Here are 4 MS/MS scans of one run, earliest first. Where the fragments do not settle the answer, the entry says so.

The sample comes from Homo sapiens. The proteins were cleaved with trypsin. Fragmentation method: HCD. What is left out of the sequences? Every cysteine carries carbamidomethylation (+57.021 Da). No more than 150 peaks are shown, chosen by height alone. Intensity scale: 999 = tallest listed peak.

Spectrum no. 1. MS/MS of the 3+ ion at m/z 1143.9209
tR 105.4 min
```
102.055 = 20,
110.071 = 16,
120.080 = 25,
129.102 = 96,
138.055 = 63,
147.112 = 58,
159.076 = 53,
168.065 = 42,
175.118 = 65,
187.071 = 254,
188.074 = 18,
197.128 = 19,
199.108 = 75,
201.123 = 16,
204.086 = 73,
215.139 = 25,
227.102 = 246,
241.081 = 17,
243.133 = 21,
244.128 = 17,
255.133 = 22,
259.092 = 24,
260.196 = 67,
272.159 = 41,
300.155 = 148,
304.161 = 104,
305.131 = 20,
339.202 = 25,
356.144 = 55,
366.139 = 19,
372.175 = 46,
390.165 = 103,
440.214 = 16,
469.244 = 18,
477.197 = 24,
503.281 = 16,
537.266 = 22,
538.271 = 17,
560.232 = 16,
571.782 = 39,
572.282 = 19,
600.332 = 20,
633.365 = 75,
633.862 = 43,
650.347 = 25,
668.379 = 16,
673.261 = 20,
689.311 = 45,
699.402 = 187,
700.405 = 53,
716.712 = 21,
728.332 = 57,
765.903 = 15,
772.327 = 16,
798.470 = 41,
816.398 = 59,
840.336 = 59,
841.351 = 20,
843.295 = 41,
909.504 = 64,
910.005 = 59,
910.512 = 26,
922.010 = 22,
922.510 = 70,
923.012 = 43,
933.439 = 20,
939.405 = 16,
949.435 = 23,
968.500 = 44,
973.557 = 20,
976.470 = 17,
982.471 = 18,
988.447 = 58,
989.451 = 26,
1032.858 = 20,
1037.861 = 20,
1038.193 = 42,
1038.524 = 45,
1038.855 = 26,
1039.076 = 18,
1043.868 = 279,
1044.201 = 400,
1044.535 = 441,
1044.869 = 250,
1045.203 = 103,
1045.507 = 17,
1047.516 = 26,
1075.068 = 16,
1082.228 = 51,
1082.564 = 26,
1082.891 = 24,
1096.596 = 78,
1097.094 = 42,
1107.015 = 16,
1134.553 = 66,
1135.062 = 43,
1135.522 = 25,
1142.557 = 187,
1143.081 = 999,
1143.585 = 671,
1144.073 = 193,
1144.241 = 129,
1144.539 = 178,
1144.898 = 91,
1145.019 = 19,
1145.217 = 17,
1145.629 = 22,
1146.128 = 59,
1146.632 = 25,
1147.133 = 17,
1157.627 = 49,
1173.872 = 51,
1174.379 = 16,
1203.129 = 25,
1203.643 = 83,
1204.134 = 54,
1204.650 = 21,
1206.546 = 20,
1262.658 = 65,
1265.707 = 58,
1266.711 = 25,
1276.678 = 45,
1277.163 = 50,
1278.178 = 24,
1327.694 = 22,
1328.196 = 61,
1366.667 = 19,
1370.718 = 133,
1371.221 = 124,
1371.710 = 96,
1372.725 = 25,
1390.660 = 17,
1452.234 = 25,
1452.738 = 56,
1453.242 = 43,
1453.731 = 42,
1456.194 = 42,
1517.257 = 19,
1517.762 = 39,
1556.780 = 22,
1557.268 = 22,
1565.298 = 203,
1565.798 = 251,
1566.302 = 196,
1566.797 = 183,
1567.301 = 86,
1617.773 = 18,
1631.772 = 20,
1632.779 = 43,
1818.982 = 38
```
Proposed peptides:
  DALPEYSTFDVNMKPVVQEPNQKVPVNELK via the M+1 peak [90%]
Modifications: none
Theoretical neutral mass: 3427.7334 Da
Backbone bonds with an ion: 14 of 29
Protein: Large ribosomal subunit protein bL19m (MRPL19, P49406)
Protein positions: 192-221
Precursor neutral mass: 3428.741 Da (M+1 peak)
Peak assignments: imm. E (102.055), imm. F (120.080), y1-H2O (129.102), y1 (147.112), a2 (159.076), b2 (187.071), b2 iso1 (188.074), y2 (260.196), a3 (272.159), b3 (300.155), PEY internal (390.165), PVNE internal (440.214), PEYS internal (477.197), y4 (503.281), y11²⁺ (633.365), y11²⁺ iso1 (633.862), PVVQEP internal (650.347), b6 (689.311), y6 (699.402), y6 iso1 (700.405), y7 (798.470), y16²⁺ (909.504), y16²⁺ iso1 (910.005), y16²⁺ iso2 (910.512), y17²⁺ (973.557), y18²⁺ (1039.076), y27³⁺ (1043.868), y27³⁺ iso1 (1044.201), y27³⁺ iso2 (1044.535), y27³⁺ iso3 (1044.869), precursor³⁺ (1143.585), y20²⁺ (1145.629), y20²⁺ iso1 (1146.128), y20²⁺ iso2 (1146.632), y20²⁺ iso3 (1147.133), y11 (1265.707), y11 iso1 (1266.711), y22²⁺ (1276.678), y24²⁺ (1370.718), y24²⁺ iso1 (1371.221), y24²⁺ iso2 (1371.710), y27-NH3²⁺ (1556.780), y27-NH3²⁺ iso1 (1557.268), y27²⁺ (1565.298), y27²⁺ iso1 (1565.798), y27²⁺ iso2 (1566.302), y27²⁺ iso3 (1566.797)

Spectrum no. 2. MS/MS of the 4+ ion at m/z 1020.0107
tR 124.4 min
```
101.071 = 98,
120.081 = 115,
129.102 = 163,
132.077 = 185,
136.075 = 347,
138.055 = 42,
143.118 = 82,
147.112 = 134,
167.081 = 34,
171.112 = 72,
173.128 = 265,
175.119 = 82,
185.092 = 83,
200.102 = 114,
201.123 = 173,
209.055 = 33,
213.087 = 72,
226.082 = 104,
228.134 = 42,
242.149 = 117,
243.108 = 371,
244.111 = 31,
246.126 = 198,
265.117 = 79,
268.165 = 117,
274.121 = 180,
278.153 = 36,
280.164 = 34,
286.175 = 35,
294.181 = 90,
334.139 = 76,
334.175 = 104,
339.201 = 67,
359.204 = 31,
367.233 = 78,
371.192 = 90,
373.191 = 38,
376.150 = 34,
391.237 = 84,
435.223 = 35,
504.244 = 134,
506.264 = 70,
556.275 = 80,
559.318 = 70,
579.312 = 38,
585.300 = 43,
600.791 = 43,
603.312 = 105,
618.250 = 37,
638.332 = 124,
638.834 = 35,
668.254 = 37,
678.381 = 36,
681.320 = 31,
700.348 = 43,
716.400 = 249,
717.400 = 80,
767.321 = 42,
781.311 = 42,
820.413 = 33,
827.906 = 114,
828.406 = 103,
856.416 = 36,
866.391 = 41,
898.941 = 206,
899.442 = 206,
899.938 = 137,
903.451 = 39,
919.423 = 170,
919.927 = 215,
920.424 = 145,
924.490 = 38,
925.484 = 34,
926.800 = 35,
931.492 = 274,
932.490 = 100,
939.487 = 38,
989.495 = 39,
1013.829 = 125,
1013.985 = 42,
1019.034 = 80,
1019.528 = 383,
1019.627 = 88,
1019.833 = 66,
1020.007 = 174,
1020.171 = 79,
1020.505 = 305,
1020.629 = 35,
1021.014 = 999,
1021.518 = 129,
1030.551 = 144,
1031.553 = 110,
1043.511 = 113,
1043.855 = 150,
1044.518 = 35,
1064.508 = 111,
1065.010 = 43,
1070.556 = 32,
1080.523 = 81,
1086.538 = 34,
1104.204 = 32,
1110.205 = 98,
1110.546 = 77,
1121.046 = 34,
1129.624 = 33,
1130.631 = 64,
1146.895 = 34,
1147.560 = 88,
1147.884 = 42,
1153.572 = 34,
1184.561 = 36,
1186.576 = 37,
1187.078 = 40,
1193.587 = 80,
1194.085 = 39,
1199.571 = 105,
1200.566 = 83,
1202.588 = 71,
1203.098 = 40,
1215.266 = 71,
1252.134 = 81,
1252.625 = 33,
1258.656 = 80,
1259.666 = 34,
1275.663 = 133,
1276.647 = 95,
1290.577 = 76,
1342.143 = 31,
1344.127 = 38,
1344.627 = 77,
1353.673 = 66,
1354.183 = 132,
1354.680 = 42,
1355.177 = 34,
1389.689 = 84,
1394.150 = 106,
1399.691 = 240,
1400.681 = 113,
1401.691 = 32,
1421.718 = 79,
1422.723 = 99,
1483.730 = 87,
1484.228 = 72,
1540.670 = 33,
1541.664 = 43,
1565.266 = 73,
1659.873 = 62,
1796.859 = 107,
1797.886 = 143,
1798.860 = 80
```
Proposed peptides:
  AVYTSVQAQYSTAGFVQQSN[+0.9840]LLSHSVQAADHLDSISPR [30%]
  AVYTSVQAQYSTAGFVQQSNLLSHSVQ[+0.9840]AADHLDSISPR [20%]
  AVYTSVQAQYSTAGFVQ[+0.9840]QSNLLSHSVQAADHLDSISPR [20%]
  AVYTSVQAQYSTAGFVQQ[+0.9840]SNLLSHSVQAADHLDSISPR [15%]
Protein: Uncharacterized protein FLJ45252 (Q6ZSR9)
Protein positions: 211-248
Precursor neutral mass: 4076.014 Da
Peak assignments, taking the likeliest candidate: imm. Q (101.071), imm. F (120.081), imm. Y (136.075), a2 (143.118), b2 (171.112), y1 (175.119), y4-NH3²⁺ (228.134), y5²⁺ (280.164), b3 (334.175), y3 (359.204), b4 (435.223), b5-H2O (504.244), y5 (559.318), b6-H2O (603.312), b8 (820.413), y8 (924.490), y26³⁺ (926.800), y28³⁺ (989.495), precursor⁴⁺ (1020.007), y30³⁺ (1086.538), y31³⁺ (1110.205), y31³⁺ iso1 (1110.546), y22-H2O²⁺ (1193.587), y22-H2O²⁺ iso1 (1194.085), y22²⁺ (1202.588), y22²⁺ iso1 (1203.098), y23²⁺ (1252.134), y23²⁺ iso1 (1252.625), y25²⁺ (1354.183), y25²⁺ iso1 (1354.680), y25²⁺ iso2 (1355.177), y26²⁺ (1389.689), y28²⁺ (1483.730), y28²⁺ iso1 (1484.228), y29²⁺ (1565.266)

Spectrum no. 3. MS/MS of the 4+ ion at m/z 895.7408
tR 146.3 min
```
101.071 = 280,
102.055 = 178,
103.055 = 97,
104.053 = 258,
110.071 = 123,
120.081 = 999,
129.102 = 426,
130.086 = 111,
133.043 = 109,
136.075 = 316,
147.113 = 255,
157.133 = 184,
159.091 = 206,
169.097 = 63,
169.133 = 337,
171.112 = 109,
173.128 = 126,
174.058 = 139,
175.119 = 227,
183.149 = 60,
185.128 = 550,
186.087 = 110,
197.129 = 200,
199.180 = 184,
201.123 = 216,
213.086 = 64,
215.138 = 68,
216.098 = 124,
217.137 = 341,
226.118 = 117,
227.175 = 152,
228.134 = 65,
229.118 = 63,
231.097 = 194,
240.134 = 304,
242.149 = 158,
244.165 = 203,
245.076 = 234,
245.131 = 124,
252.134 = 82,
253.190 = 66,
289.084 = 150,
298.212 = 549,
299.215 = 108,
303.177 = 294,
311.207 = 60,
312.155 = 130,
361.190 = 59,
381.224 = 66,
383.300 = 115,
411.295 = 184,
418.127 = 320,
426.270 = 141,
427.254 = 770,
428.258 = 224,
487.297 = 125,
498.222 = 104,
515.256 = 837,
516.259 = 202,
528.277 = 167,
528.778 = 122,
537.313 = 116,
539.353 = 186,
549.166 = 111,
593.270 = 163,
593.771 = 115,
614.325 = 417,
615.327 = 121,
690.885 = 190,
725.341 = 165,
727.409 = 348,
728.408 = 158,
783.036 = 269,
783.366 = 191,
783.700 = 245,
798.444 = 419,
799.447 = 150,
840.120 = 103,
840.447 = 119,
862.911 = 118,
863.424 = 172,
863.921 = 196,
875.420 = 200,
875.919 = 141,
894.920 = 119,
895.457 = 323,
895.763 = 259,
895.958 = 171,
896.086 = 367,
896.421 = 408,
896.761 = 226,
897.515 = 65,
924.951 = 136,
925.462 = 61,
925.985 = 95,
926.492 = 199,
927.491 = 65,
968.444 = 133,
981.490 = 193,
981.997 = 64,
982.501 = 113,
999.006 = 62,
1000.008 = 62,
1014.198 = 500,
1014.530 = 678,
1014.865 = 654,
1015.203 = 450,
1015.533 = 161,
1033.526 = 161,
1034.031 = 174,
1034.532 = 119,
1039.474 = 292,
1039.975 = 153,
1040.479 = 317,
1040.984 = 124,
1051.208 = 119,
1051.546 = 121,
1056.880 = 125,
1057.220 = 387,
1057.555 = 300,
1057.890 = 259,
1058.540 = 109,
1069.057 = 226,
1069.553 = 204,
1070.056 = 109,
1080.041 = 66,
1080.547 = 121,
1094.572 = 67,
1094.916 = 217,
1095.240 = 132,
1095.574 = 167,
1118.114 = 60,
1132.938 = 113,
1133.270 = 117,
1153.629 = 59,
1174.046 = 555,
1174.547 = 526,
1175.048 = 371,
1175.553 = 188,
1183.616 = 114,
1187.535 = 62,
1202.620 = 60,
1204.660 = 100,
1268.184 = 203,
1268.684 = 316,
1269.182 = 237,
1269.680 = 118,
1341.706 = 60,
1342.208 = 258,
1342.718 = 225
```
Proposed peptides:
  LALLQPALDRPAAASRPETYVATEFVALVPDGAR via the M+1 peak [90%]
Modifications: none
Theoretical neutral mass: 3577.9257 Da
Backbone bonds with an ion: 12 of 33
Protein: Ribitol 5-phosphate transferase FKRP (FKRP, Q9H9S5)
Protein positions: 101-134
Precursor neutral mass: 3578.934 Da (M+1 peak)
Peak assignments: imm. Q (101.071), imm. E (102.055), imm. F (120.081), imm. Y (136.075), a2 (157.133), y1 (175.119), b2 (185.128), PAA internal (240.134), b3 (298.212), b3 iso1 (299.215), y3 (303.177), VPD internal (312.155), a4 (383.300), b4 (411.295), ALLQ internal (426.270), y5 (515.256), y5 iso1 (516.259), b5 (539.353), y6 (614.325), y6 iso1 (615.327), y7 (727.409), y7 iso1 (728.408), y8 (798.444), y8 iso1 (799.447), y9 (897.515), y29³⁺ (1014.198), y29³⁺ iso1 (1014.530), y29³⁺ iso2 (1014.865), y29³⁺ iso3 (1015.203), y30³⁺ (1056.880), y30³⁺ iso1 (1057.220), y30³⁺ iso2 (1057.555), y30³⁺ iso3 (1057.890), y20-H2O²⁺ (1080.547), y31³⁺ (1094.572), y31³⁺ iso1 (1094.916), b24²⁺ (1268.184), b24²⁺ iso1 (1268.684), b24²⁺ iso2 (1269.182), b24²⁺ iso3 (1269.680), b25²⁺ (1341.706), b25²⁺ iso1 (1342.208), b25²⁺ iso2 (1342.718)

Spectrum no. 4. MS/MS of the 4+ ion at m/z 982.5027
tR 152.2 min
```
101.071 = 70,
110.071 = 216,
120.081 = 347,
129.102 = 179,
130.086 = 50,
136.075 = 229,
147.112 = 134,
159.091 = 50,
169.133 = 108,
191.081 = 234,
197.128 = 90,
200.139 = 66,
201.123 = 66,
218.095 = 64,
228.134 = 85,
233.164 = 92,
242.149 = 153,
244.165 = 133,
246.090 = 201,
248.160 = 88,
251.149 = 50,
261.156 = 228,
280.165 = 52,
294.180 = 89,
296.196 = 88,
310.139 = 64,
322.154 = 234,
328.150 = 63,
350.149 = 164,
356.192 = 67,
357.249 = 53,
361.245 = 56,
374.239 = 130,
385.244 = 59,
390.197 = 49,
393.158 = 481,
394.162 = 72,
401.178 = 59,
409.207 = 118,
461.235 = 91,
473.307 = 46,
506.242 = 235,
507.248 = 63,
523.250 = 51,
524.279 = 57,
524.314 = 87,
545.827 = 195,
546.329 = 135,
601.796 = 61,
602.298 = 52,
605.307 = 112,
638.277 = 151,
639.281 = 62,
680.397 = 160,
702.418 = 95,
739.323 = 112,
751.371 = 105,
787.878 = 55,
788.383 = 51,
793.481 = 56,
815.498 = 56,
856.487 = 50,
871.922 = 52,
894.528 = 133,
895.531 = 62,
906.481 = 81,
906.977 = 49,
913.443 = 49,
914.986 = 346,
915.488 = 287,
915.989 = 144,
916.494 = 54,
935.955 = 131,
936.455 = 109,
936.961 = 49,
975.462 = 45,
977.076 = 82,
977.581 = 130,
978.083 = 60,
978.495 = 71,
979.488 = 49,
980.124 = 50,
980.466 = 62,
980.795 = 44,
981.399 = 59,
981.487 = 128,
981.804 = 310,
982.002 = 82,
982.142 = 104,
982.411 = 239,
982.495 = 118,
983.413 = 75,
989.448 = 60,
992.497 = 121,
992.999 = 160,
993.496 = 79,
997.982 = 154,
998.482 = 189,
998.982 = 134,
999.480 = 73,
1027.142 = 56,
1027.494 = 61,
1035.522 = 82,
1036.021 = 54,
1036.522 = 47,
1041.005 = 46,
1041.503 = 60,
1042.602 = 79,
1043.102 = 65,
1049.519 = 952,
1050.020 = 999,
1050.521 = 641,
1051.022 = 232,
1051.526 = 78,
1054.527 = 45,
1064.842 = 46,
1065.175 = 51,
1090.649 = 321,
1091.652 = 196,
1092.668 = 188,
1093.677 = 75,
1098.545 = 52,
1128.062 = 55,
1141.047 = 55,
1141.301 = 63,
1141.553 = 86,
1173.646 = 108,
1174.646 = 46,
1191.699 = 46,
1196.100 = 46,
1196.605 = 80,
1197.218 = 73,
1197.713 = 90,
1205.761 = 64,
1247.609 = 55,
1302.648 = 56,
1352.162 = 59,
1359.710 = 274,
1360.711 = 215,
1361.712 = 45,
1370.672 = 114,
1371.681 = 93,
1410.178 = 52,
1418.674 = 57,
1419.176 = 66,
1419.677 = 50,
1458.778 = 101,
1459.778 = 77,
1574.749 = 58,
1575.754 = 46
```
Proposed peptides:
  REDYFGITNLVEHPAQLNPPVDNDTPVTLGVYLTK via the M+1 peak [75%]
  REDYFGITNLVEHPAQLN[+0.9840]PPVDNDTPVTLGVYLTK [10%]
Protein: U4/U6 small nuclear ribonucleoprotein Prp3 (PRPF3, O43395)
Protein positions: 408-442
Precursor neutral mass: 3925.982 Da (M+1 peak)
Peak assignments, taking the likeliest candidate: imm. Q (101.071), imm. H (110.071), imm. F (120.081), y1-H2O (129.102), y1-NH3 (130.086), imm. Y (136.075), y1 (147.112), y2 (248.160), PPV internal (294.180), QLN internal (356.192), y3 (361.245), b3 (401.178), PPVD internal (409.207), PPVDN internal (523.250), PAQLN internal (524.279), y10²⁺ (545.827), y10²⁺ iso1 (546.329), PPVDND internal (638.277), PPVDND internal iso1 (639.281), y6 (680.397), b13²⁺ (787.878), b13²⁺ iso1 (788.383), y7 (793.481), b15²⁺ (871.922), y8 (894.528), y8 iso1 (895.531), y25³⁺ (906.481), y17²⁺ (914.986), y17²⁺ iso1 (915.488), y17²⁺ iso2 (915.989), y17²⁺ iso3 (916.494), b16²⁺ (935.955), b16²⁺ iso1 (936.455), b16²⁺ iso2 (936.961), b17²⁺ (992.497), b17²⁺ iso1 (992.999), b17²⁺ iso2 (993.496), b18-NH3²⁺ (1041.005), b18-NH3²⁺ iso1 (1041.503), b18²⁺ (1049.519), b18²⁺ iso1 (1050.020), b18²⁺ iso2 (1050.521), b18²⁺ iso3 (1051.022), y10 (1090.649), y10 iso1 (1091.652), y11 (1191.699), b21²⁺ (1196.100), b21²⁺ iso1 (1196.605), b25²⁺ (1418.674), b25²⁺ iso1 (1419.176), b25²⁺ iso2 (1419.677), b13 (1574.749), b13 iso1 (1575.754)